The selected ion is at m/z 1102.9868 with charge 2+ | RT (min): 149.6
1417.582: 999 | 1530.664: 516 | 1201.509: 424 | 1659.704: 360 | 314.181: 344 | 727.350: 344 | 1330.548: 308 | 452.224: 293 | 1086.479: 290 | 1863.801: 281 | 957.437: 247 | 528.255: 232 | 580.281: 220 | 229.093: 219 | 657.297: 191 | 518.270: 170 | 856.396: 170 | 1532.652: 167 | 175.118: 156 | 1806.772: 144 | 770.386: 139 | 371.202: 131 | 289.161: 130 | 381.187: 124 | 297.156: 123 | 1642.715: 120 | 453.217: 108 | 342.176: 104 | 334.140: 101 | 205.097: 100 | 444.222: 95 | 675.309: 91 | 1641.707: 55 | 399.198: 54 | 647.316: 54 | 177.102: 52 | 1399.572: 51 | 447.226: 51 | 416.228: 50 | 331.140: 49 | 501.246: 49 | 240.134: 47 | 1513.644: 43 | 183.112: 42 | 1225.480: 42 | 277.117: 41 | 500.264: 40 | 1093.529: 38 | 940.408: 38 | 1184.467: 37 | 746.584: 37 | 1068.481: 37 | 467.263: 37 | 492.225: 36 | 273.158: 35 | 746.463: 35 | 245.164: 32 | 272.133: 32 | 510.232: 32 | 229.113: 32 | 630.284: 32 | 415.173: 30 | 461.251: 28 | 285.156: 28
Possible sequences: {"GGGGLGFELSEDETEFQYNR": 0.99}
Modified residues: none
Formula: C95H137N25O36
Bond coverage: 16 of 19
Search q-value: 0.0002
Observed mass: 2203.959 Da
Annotated peaks:
175.12  y1
289.16  y2
452.22  y3
580.28  y4
727.35  y5
856.40  y6
957.44  y7
1086.48  y8
1201.51  y9
1330.55  y10
1417.58  y11
1530.66  y12
1659.70  y13
1806.77  y14
1863.80  y15
229.09  b4
342.18  b5
399.20  b6
675.31  b8
272.13  y2-NH3
940.41  y7-NH3
1068.48  y8-H2O
1399.57  y11-H2O
1513.64  y12-NH3
1641.71  y13-H2O
381.19  b6-H2O
528.26  b7-H2O
657.30  b8-H2O
770.39  b9-H2O
314.18  a5
371.20  a6
647.32  a8
177.10  int GF-CO
205.10  int GF
277.12  int FE
285.16  int GGGL
334.14  int GFE
447.23  int LGFE

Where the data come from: Sample details: organism: marine phytoplankton community (marine metagenome); material: seawater particulate biomass on GFF filter; setting: coastal Antarctic surface ocean, shipboard incubation. Proteolysis: trypsin. Mass spectrometer used: Orbitrap Fusion.